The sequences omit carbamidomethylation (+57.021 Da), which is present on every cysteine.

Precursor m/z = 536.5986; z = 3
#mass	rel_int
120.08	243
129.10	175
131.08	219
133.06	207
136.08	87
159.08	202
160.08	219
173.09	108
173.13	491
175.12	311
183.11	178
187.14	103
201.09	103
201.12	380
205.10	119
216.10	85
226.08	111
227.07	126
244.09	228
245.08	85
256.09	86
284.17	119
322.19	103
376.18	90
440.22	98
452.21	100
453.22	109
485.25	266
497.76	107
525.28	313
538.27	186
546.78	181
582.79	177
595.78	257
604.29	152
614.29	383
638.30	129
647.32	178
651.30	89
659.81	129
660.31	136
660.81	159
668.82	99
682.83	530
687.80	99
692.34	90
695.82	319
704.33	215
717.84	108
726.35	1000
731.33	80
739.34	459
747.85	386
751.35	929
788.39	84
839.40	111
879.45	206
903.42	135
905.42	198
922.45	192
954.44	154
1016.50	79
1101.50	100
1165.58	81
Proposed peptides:
1. (carb)-ISAEDGLKHEYFR 0.99
PTMs: carbamylation on the N-terminus
Formula: C71H106N20O23
Calculated mass: 1606.7740 Da
Intensity explained: 48%
Bond coverage: 11 of 12
Observed mass: 1606.774 Da
Order taken from the database: G6-L7
Labelled peaks: 726.35 = y12^2; 751.35 = y5; 682.83 = y11^2; 614.29 = y4; 525.28 = y8^2; 175.12 = y1; 485.25 = y3; 120.08 = immonium F; 131.08 = internal SA-28; 879.45 = y6; 159.08 = internal SA; 647.32 = y10^2; 582.79 = y9^2; 129.10 = a1; 638.30 = y10-18^2; 227.07 = internal ED-18; 173.09 = internal AE-28; 717.84 = y12-17^2; 497.76 = b9^2; 201.09 = internal AE; 322.19 = y2; 440.22 = y6^2; 376.18 = y5^2; 136.08 = immonium Y; 245.08 = internal ED

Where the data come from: The material is from Homo sapiens. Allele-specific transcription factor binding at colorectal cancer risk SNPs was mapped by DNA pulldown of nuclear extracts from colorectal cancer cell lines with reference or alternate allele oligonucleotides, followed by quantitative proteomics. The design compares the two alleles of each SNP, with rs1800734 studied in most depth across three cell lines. The sample: strain: LoVo. Digest: trypsin. Fragmentation was done with HCD.